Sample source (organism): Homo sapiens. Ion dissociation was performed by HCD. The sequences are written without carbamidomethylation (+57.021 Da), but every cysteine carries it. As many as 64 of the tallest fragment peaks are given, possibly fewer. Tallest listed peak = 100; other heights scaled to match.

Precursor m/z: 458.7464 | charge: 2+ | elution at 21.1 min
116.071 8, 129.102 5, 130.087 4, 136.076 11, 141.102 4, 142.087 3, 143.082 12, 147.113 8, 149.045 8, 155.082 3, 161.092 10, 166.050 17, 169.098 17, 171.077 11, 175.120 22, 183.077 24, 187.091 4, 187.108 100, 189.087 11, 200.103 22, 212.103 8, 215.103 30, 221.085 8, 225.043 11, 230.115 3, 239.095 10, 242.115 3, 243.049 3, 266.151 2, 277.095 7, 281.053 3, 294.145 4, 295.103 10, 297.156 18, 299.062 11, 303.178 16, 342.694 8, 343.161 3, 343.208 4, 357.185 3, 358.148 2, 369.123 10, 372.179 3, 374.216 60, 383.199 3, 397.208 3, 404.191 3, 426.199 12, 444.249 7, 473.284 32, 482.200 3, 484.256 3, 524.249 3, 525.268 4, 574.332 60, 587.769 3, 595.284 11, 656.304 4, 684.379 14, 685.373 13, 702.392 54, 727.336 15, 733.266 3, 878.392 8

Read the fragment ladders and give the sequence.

The precursor is at m/z 458.7464, its charge is 2+, and its neutral mass is 915.478 Da.

Take water plus a proton (19.018) as the start and read the y series from the C-terminus:
y1 175.120: +156.102 = R
y2 303.178: +128.058 = Q
y3 374.216: +71.038 = A
y4 473.284: +99.068 = V
y5 574.332: +101.048 = T
y6 702.392: +128.060 = Q
From the last y ion up to MH+: 214.09 = a gap that may be D + V (this step gives no order)

b series, N-terminal residue first, counted from a proton (1.007):
b2 215.103: +214.096 = a gap that may be D + V (this step gives no order)
b3 343.161: +128.058 = Q

Sequence with mass gaps: [gap 214.096]QTVAQR.

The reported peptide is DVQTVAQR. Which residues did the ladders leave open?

214.096: DV, 214.095 by calculation
Total: 915.477 Da calculated, 915.478 Da from the precursor.

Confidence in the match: 99%
Assigned peaks: y1 = 175.120 | y2 = 303.178 | y3 = 374.216 | y4 = 473.284 | y5 = 574.332 | y6 = 702.392 | b2 = 215.103 | b3 = 343.161 | y3-NH3 = 357.185 | y6-H2O = 684.379 | y6-H2O(2+) = 342.694 | b4-H2O = 426.199 | b5-H2O = 525.268 | a2 = 187.108 | internal AQ = 200.103 | internal QT-H2O = 212.103 | internal QT = 230.115